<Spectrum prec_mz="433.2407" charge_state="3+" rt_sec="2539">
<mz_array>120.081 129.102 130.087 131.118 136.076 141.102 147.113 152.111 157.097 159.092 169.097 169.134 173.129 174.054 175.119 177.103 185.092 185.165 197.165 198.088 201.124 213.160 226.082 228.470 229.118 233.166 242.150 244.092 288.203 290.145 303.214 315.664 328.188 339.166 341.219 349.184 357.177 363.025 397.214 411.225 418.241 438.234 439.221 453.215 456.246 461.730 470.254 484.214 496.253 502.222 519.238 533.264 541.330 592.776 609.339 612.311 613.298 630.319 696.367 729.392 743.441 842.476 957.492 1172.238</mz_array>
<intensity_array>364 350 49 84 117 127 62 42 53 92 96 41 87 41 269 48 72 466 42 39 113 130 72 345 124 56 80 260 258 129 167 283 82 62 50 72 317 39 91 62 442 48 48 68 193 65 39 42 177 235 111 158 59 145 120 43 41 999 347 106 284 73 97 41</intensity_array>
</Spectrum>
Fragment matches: 129.102 -> y1-H2O+; 130.087 -> y1-NH3+; 147.113 -> y1+; 152.111 -> y2++; 185.165 -> a2+; 213.160 -> b2+; 303.214 -> y2+; 315.664 -> y5++; 328.188 -> int. DLV; 341.219 -> b3+; 357.177 -> int. LQD; 418.241 -> y3+; 438.234 -> b4-H2O+; 439.221 -> b4-NH3+; 456.246 -> b4+; 470.254 -> y8-H2O++; 484.214 -> int. PDDR; 533.264 -> y4+; 612.311 -> y5-H2O+; 613.298 -> y5-NH3+; 630.319 -> y5+; 729.392 -> y6+; 842.476 -> y7+; 957.492 -> y8+
Leading candidate: VLQDLVPDDRK (confidence 0.99)
Chemical formula: C56H96N16O19
Calculated mass: 1296.7038 Da
Error: -2.7 ppm
Intensity explained: 46%
Bond coverage: 9 of 10
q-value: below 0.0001
Protein: Zinc finger protein 512 (ZNF512, Q96ME7)

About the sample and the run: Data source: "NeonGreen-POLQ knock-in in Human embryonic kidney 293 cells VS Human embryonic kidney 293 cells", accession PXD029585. Sample species: Homo sapiens. Cleavage enzyme: trypsin. Instrument: Orbitrap Exploris 480 (fragmentation by HCD).